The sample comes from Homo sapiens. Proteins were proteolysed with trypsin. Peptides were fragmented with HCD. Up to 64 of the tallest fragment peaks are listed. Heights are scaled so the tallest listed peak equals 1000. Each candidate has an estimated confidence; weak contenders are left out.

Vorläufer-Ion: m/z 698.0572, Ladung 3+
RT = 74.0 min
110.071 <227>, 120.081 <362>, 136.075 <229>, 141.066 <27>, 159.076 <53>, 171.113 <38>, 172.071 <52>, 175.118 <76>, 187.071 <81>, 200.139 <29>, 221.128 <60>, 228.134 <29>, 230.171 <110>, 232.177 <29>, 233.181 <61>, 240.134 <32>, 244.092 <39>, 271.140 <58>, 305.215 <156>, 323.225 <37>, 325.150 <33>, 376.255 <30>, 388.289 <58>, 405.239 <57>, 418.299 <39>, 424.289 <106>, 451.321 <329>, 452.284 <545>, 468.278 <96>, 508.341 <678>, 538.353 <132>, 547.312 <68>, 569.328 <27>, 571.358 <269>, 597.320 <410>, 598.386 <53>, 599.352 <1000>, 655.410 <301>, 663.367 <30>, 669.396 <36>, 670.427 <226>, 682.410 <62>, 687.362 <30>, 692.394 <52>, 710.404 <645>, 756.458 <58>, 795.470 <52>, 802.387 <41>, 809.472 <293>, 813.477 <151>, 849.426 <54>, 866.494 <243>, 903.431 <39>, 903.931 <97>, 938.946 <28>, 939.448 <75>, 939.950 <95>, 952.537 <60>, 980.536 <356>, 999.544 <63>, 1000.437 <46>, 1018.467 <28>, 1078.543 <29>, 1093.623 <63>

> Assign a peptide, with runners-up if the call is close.
  (+304.21)-YEIVGNLGEGTFGK(+304.21) | 99%

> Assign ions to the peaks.
y1	451.321
y2	508.341
y3	655.410
y4	756.458
y5	813.477
y7	999.544
b1	468.278
b2	597.320
b3	710.404
b4	809.472
b5	866.494
b6	980.536
b7	1093.623
y5-H2O	795.470
a2	569.328
a3	682.410
a6	952.537
internal GT-H2O	141.066
internal GT	159.076
internal LG	171.113
internal GN	172.071
internal GE	187.071
internal NL-CO	200.139
internal NL	228.134
internal GEG	244.092
internal VGN	271.140
imm F	120.081
imm Y	136.075
whole tag	305.215

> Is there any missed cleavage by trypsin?
No, none.

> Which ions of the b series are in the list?
b1, b2, b3, b4, b5, b6 and b7.